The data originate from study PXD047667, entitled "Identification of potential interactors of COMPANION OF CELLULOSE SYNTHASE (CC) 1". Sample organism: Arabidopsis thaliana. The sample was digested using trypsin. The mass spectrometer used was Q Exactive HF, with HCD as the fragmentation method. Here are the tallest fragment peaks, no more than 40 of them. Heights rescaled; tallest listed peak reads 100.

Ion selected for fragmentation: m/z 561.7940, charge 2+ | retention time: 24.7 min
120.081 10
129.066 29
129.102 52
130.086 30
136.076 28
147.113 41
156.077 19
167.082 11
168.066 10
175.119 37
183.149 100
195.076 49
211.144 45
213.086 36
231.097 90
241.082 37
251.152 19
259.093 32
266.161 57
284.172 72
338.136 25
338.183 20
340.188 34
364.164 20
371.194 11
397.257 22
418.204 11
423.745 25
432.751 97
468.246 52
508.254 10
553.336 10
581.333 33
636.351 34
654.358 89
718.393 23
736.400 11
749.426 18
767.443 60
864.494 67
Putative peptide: EEPLEQIHK
Probability: 99%
Modifications: none
Intensity explained: 80%
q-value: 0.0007
Residues whose order the peaks leave open: E5-Q6
Peak assignments:
  183.149 internal PL-CO
  432.751 y7²⁺
  231.097 a2
  654.358 y5
  284.172 y2
  864.494 y7
  767.443 y6
  266.161 y2-H2O
  129.102 y1-H2O
  468.246 internal PLEQ
  211.144 internal PL
  147.113 y1
  241.082 b2-H2O
  636.351 y5-H2O
  340.188 internal EPL
  581.333 internal PLEQI
  259.093 b2
  130.086 y1-NH3
  423.745 y7-H2O²⁺
  338.136 b3-H2O
  718.393 internal PLEQIH
  397.257 y3
  251.152 internal IH
  749.426 y6-H2O
  371.194 internal LEQ
  508.254 internal EQIH